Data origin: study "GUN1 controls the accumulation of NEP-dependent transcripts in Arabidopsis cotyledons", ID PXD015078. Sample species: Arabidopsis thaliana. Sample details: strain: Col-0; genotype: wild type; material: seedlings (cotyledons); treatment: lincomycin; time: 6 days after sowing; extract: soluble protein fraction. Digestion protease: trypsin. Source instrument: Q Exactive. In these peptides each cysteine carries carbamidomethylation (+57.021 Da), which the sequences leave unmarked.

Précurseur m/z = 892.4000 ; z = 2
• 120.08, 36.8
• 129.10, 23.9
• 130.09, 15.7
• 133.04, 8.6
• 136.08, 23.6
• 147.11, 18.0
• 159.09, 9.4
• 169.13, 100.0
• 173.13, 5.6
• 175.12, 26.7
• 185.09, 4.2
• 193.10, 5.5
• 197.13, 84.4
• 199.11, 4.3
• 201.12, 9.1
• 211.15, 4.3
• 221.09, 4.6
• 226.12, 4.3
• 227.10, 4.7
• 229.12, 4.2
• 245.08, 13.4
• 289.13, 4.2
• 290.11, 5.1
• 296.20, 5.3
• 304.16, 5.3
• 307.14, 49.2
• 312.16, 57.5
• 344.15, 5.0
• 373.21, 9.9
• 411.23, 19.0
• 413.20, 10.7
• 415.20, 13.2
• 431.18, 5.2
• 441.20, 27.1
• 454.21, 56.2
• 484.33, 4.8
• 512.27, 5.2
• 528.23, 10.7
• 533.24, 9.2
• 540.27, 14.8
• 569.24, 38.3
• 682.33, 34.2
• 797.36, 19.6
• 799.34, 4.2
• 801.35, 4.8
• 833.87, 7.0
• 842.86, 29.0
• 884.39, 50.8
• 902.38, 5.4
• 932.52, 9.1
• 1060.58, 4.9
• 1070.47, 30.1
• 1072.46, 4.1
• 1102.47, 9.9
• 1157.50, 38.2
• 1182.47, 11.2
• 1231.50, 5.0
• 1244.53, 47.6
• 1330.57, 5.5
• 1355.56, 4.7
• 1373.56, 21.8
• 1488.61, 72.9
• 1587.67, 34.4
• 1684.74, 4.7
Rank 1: VPVDESSWSDLDFCK
Estimated confidence: secure, 99%
Error: +4.7 ppm | Bonds covered: 14 of 14 | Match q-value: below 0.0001 | Measured neutral mass: 1782.785 Da
Assignments:
• 120.08, 36.8 "Imm-F"
• 129.10, 23.9 "y1-H2O"
• 130.09, 15.7 "y1-NH3"
• 133.04, 8.6 "Imm-C(cam)"
• 136.08, 23.6 "?"
• 147.11, 18.0 "y1"
• 159.09, 9.4 "Imm-W"
• 169.13, 100.0 "a2"
• 173.13, 5.6 "?"
• 175.12, 26.7 "?"
• 185.09, 4.2 "?"
• 193.10, 5.5 "?"
• 197.13, 84.4 "b2"
• 199.11, 4.3 "?"
• 201.12, 9.1 "int DL-CO"
• 211.15, 4.3 "?"
• 221.09, 4.6 "?"
• 226.12, 4.3 "?"
• 227.10, 4.7 "?"
• 229.12, 4.2 "int DL"
• 245.08, 13.4 "int DE"
• 289.13, 4.2 "y2-H2O"
• 290.11, 5.1 "y2-NH3"
• 296.20, 5.3 "b3"
• 304.16, 5.3 "?"
• 307.14, 49.2 "y2"
• 312.16, 57.5 "int PVD"
• 344.15, 5.0 "int VDE"
• 373.21, 9.9 "?"
• 411.23, 19.0 "b4"
• 413.20, 10.7 "?"
• 415.20, 13.2 "?"
• 431.18, 5.2 "int VDES"
• 441.20, 27.1 "int PVDE"
• 454.21, 56.2 "y3"
• 484.33, 4.8 "?"
• 512.27, 5.2 "a5"
• 528.23, 10.7 "?"
• 533.24, 9.2 "?"
• 540.27, 14.8 "b5"
• 569.24, 38.3 "y4"
• 682.33, 34.2 "y5"
• 797.36, 19.6 "y6"
• 799.34, 4.2 "?"
• 801.35, 4.8 "?"
• 833.87, 7.0 "y14-H2O 2+"
• 842.86, 29.0 "y14 2+"
• 884.39, 50.8 "y7"
• 902.38, 5.4 "?"
• 932.52, 9.1 "?"
• 1060.58, 4.9 "?"
• 1070.47, 30.1 "y8"
• 1072.46, 4.1 "?"
• 1102.47, 9.9 "b10"
• 1157.50, 38.2 "y9"
• 1182.47, 11.2 "?"
• 1231.50, 5.0 "?"
• 1244.53, 47.6 "y10"
• 1330.57, 5.5 "b12"
• 1355.56, 4.7 "y11-H2O"
• 1373.56, 21.8 "?"
• 1488.61, 72.9 "y12"
• 1587.67, 34.4 "y13"
• 1684.74, 4.7 "y14"